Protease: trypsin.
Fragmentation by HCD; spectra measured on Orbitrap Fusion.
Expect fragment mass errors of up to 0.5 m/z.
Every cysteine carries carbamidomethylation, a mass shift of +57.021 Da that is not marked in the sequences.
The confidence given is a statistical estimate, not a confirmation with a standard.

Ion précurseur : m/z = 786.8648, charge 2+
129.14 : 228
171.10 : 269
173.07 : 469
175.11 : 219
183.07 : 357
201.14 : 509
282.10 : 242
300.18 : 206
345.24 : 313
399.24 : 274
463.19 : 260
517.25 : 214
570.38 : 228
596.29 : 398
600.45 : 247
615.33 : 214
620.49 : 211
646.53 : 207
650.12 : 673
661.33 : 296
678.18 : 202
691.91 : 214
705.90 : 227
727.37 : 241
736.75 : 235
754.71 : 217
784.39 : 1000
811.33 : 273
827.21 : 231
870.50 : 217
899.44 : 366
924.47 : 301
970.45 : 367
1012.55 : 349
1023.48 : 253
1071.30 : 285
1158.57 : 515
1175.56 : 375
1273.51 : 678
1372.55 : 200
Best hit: VTVDSTDQMSFNTK (near certain)
Mass error: +0.8 ppm
Backbone bonds with an ion: 6 of 13
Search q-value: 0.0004
Stretches of unproven order: V1-T2, S5-T6, D7-Q8, S10-K14
Identified fragments:
ion	m/z
y1-H2O+	129.14
a2+	173.07
b2-H2O+	183.07
b2+	201.14
b3-H2O+	282.10
b3+	300.18
y5+	596.29
y6+	727.37
y8+	970.45
y10+	1158.57
y11+	1273.51
y12+	1372.55